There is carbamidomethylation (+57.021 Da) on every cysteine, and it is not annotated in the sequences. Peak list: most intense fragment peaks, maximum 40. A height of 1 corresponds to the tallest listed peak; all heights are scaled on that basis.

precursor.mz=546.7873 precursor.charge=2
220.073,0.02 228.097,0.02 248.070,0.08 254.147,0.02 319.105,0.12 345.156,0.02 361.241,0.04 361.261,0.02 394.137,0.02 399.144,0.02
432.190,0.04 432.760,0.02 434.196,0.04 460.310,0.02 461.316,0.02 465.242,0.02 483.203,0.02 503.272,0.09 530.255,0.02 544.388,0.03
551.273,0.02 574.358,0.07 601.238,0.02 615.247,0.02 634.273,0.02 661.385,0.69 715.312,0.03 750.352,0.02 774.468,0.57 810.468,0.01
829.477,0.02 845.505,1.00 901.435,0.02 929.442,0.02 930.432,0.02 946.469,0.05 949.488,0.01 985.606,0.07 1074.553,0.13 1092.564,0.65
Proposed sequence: SCALSNVK[hydroxyisobutyryl]K
Reliability: probable, 85%
Calculated monoisotopic mass: 1091.5645 Da
Precursor mass error: -4.1 ppm
Intensity explained: 85%
Cleavages seen: 8 of 8
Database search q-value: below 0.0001
Protein: Cytosolic 10-formyltetrahydrofolate dehydrogenase (Aldh1l1, Q8R0Y6)
Protein's organism: Mus musculus
Precursor neutral mass: 1091.560 Da
Explained peaks:
220.073,0.02[a2] 228.097,0.02[none] 248.070,0.08[b2] 254.147,0.02[none] 319.105,0.12[b3] 345.156,0.02[internal CAL] 361.241,0.04[y2] 361.261,0.02[none] 394.137,0.02[none] 399.144,0.02[none]
432.190,0.04[b4] 432.760,0.02[none] 434.196,0.04[none] 460.310,0.02[y3] 461.316,0.02[none] 465.242,0.02[none] 483.203,0.02[none] 503.272,0.09[y8²⁺] 530.255,0.02[none] 544.388,0.03[none]
551.273,0.02[none] 574.358,0.07[y4] 601.238,0.02[none] 615.247,0.02[b6-H2O] 634.273,0.02[none] 661.385,0.69[y5] 715.312,0.03[b7-NH3] 750.352,0.02[none] 774.468,0.57[y6] 810.468,0.01[none]
829.477,0.02[none] 845.505,1.00[y7] 901.435,0.02[none] 929.442,0.02[b8-NH3] 930.432,0.02[none] 946.469,0.05[b8] 949.488,0.01[none] 985.606,0.07[none] 1074.553,0.13[none] 1092.564,0.65[parent]

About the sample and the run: Organism of origin: Mus musculus. Enzyme used for proteolysis: trypsin. The instrument in this experiment was timsTOF Pro. Peaks come from MaxQuant's processed lists, in which most multiply charged fragments are given as 1+.